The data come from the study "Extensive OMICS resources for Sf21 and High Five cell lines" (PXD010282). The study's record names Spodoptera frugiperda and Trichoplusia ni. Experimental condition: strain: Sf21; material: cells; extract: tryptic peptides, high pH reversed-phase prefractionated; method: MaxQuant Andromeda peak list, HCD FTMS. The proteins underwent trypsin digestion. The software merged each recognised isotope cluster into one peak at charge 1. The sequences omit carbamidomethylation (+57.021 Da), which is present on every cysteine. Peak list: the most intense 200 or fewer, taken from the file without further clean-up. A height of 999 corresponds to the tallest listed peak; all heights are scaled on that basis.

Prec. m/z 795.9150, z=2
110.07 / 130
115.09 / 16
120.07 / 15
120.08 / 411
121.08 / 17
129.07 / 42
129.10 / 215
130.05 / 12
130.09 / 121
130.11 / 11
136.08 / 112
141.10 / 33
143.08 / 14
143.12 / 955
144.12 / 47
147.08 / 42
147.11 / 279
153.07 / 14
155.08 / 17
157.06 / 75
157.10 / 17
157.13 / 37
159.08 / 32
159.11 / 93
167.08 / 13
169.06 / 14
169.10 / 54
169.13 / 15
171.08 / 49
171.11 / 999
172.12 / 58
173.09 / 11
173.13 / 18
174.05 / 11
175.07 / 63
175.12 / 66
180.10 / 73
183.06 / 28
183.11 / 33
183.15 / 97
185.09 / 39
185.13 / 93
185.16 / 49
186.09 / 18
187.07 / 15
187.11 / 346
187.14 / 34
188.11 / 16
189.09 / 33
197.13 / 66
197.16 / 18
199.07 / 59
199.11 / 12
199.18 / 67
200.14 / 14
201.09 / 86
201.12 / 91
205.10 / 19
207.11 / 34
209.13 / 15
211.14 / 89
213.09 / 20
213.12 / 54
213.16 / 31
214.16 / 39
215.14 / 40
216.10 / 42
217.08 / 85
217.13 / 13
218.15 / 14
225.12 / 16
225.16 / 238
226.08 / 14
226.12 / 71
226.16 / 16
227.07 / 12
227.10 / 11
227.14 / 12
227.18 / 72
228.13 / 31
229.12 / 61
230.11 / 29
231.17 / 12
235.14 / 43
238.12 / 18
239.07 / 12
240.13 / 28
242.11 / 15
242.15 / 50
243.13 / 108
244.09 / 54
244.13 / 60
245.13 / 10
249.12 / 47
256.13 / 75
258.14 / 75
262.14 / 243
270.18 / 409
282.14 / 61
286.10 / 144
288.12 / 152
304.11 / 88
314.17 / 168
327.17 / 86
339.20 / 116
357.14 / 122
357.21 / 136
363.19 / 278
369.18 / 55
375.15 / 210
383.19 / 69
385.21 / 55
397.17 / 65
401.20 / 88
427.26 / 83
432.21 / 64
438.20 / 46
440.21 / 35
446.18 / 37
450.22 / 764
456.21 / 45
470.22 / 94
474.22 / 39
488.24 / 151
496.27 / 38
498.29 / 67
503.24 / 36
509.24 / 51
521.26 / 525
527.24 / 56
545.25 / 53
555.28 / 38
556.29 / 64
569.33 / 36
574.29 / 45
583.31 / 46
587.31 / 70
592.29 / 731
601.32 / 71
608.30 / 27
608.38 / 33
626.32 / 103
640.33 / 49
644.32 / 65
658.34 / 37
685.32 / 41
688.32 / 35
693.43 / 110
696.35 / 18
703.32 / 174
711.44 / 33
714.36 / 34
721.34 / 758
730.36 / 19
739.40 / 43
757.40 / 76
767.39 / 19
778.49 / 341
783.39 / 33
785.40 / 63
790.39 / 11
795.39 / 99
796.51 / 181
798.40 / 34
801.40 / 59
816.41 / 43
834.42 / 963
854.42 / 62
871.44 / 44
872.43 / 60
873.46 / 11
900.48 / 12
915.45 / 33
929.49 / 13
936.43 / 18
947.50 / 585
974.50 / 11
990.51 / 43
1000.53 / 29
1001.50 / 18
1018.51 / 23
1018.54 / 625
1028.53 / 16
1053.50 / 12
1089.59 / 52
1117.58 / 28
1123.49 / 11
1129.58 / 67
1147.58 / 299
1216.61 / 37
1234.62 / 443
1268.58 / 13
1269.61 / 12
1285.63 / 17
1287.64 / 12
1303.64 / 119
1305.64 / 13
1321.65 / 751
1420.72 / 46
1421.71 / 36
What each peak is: AA-28 internal at 115.09; y1-18 at 129.10; y1-17 at 130.09; y1-18 iso1 at 130.11; AA internal at 143.08; a2 at 143.12; a2 iso1 at 144.12; SS-28 internal at 147.08; y1 at 147.11; SS-18 internal at 157.06; AL-28 internal at 157.13; AS internal at 159.08; VS-28 internal at 159.11; VS-18 internal at 169.10; ST-18 internal at 171.08; b2 at 171.11; b2 iso1 at 172.12; EA-28 internal at 173.09; SS internal at 175.07; AL internal at 185.13; LV-28 internal at 185.16; VS internal at 187.11; VS internal iso1 at 188.11; ST internal at 189.09; SE-18 internal at 199.07; LL-28 internal at 199.18; EA internal at 201.09; LV internal at 213.16; LE-28 internal at 215.14; SE internal at 217.08; LE-18 internal at 225.12; LL internal at 227.18; AAS internal at 230.11; LE internal at 243.13; y2-18 at 244.13; y2-18 iso1 at 245.13; y2 at 262.14; b3 at 270.18; SSE-18 internal at 286.10; SEA internal at 288.12; SSE internal at 304.11; EAL internal at 314.17; b4-18 at 339.20; b4 at 357.21; y3 at 363.19; SSEA internal at 375.15; LEAA internal at 385.21; SEAL internal at 401.20; y4-18 at 432.21; y4 at 450.22; y5-18 at 503.24; y5 at 521.26; b6-18 at 555.28; y6 at 592.29; b7-18 at 626.32; b7 at 644.32; y7-18 at 703.32; y7 at 721.34; b8-18 at 739.40; y8-18 at 816.41; y8 at 834.42; y9-18 at 929.49; y9 at 947.50; y10-18 at 1000.53; y10 at 1018.54; y11-18 at 1129.58; y11 at 1147.58; y12-18 at 1216.61; y12 at 1234.62; y13-18 at 1303.64; y13 at 1321.65; y14 at 1420.72; y14 iso1 at 1421.71
Best candidate: GLVSSEALLEAASTDK, 99%
PTMs: none
Formula: C67H115N17O27
Precursor mass error: +0.4 ppm
Share of listed intensity explained: 69%
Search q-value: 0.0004